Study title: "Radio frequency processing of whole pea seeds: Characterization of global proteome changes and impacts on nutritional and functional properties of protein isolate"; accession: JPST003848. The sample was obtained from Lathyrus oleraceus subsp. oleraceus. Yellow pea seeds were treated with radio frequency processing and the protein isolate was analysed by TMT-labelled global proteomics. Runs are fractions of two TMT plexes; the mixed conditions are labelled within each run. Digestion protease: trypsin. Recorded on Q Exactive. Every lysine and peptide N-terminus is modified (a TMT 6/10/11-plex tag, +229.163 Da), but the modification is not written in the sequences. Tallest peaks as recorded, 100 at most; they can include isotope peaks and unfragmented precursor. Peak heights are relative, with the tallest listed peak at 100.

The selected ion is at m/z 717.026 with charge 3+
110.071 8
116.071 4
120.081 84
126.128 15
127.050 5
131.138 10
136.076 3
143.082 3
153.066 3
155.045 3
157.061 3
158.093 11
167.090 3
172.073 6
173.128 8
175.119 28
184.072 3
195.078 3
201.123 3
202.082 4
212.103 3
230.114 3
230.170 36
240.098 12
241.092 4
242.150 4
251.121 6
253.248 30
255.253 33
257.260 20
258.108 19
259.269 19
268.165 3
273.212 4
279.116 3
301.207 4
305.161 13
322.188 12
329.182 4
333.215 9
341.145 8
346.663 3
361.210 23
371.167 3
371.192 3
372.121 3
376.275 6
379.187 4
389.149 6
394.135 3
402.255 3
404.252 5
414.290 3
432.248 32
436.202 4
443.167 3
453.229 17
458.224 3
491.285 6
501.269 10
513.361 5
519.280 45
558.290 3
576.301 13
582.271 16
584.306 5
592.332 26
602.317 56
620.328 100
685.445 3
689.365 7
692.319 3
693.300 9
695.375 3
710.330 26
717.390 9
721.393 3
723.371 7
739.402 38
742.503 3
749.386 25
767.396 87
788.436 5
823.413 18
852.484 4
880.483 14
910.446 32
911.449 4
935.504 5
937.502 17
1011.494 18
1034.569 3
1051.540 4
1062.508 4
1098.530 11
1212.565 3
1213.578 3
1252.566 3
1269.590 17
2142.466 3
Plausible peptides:
1. MASTFIGNSTSIQEMFR (confidence 99%)
Formula: C90[13C]4H150N23[15N]O29S2; Calculated monoisotopic mass: 2148.0547 Da; Residues whose order the peaks leave open: none
What each peak is: 175.119: y1 +R | 322.188: y2 +F | 453.229: y3 +M | 582.271: y4 +E | 710.330: y5 +Q | 823.413: y6 +I | 910.446: y7 +S | 1011.494: y8 +T | 1098.530: y9 +S | 1212.565: y10 +N | 1269.590: y11 +G | 361.210: b1 +M | 432.248: b2 +A | 519.280: b3 +S | 620.328: b4 +T | 767.396: b5 +F | 880.483: b6 +I | 937.502: b7 +G | 1051.540: b8 +N | 158.093: y1-NH3 | 305.161: y2-NH3 | 436.202: y3-NH3 | 692.319: y5-H2O | 693.300: y5-NH3 | 346.663: y5-H2O 2+ | 1252.566: y11-NH3 | 501.269: b3-H2O | 602.317: b4-H2O | 749.386: b5-H2O | 333.215: a1 | 404.252: a2 | 491.285: a3 | 592.332: a4 | 739.402: a5 | 852.484: a6 | 172.073: internal GN | 173.128: internal SI-CO | 184.072: internal NS-H2O | 201.123: internal SI | 202.082: internal NS | 230.114: internal QE-CO | 240.098: internal QE-H2O | 242.150: internal IQ | 251.121: internal MF-CO | 258.108: internal QE | 279.116: internal MF | 329.182: internal SIQ | 371.192: internal IQE | 389.149: internal QEM | 458.224: internal SIQE | 120.081: Imm-F | 230.170: intact tag | 126.128: tag reporter | 131.138: tag reporter | 911.449: y7 13C | 1213.578: y10 13C